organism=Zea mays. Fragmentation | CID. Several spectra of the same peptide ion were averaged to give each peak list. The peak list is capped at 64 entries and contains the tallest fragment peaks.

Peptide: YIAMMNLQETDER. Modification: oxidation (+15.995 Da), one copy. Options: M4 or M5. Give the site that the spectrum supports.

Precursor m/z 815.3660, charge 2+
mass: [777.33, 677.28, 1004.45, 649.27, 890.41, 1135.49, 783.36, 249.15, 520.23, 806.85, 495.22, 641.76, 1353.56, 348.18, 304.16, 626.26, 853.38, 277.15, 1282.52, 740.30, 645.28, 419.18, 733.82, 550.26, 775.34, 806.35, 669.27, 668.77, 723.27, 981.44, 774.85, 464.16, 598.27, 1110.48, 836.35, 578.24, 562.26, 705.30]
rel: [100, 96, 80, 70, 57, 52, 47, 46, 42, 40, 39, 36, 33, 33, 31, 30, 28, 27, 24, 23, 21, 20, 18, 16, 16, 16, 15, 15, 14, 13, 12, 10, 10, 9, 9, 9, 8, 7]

Evidence: b(4) at 495.22 and y(9) at 1135.49. Fits M4. Does not fit M5. Answer: M4 (YIAM[+15.9949]MNLQETDER).

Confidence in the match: 99%
Peak assignments: y(2) 304.16, y(3) 419.18, y(4) 520.23, y(5) 649.27, y(6) 777.33, y(7) 890.41, y(8) 1004.45, y(9) 1135.49, y(10) 1282.52, y(10)++ 641.76, y(11) 1353.56, y(11)++ 677.28, y(12)++ 733.82, b(2) 277.15, b(3) 348.18, b(4) 495.22, b(5) 626.26, b(6) 740.30, b(7) 853.38, b(8) 981.44, b(9) 1110.48, y(11)-CH4SO++ 645.28, y(11)-NH3++ 668.77, b(5)-CH4SO 562.26, b(6)-NH3 723.27, b(7)-NH3 836.35, a(2) 249.15, a(5) 598.27, prec-CH4SO++ 783.36, prec-H2O++ 806.35, prec-NH3++ 806.85, int AM[+15.9949]MN 464.16, y(11)-NH3++ isotope 669.27